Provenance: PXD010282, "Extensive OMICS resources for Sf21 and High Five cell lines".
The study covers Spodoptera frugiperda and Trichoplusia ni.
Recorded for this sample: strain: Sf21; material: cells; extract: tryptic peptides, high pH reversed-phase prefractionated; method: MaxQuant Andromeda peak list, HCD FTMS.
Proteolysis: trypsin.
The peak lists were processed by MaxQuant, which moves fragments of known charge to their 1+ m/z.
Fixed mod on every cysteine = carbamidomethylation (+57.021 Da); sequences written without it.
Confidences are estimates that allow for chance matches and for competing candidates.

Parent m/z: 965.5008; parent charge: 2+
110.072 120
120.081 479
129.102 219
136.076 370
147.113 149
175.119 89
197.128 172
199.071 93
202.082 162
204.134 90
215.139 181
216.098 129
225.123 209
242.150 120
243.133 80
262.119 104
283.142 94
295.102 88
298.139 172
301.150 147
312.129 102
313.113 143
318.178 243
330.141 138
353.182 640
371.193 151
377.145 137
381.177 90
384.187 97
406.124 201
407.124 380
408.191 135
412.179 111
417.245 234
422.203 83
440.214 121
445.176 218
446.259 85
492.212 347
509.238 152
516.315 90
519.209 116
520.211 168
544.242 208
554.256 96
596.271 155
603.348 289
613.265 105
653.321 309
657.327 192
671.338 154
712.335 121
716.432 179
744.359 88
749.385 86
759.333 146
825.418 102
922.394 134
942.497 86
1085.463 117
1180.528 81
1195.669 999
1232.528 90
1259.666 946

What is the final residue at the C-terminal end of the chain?
Residue: lysine (K).

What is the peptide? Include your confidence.
ELQSNVPEAM(ox)VLSVVGNK
Reliability: confident

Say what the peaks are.
y1-H2O = 129.102, y1 = 147.113, a2 = 215.139, b2-H2O = 225.123, b2 = 243.133, int(PEA) = 298.139, y3-NH3 = 301.150, int(QSN-H2O) = 312.129, y3 = 318.178, int(QSN) = 330.141, b3-H2O = 353.182, b3 = 371.193, y4 = 417.245, b4-H2O = 440.214, int(PEAM(ox)) = 445.176, y5 = 516.315, int(PEAM(ox)V) = 544.242, b5-H2O = 554.256, y6 = 603.348, b6-H2O = 653.321, int(PEAM(ox)VL) = 657.327, b6 = 671.338, y7 = 716.432, y12-CH4SO = 1195.669, y12 = 1259.666

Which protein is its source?
Ras-related protein Rab-31 (LOC118280102, A0A9R0E3D8, Spodoptera frugiperda), residues 102 to 119; number of other genes with the same peptide: 2.

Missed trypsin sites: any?
No missed cleavages.

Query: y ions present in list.
y1, y3, y4, y5, y6, y7 and y12.

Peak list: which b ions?
b2, b3 and b6.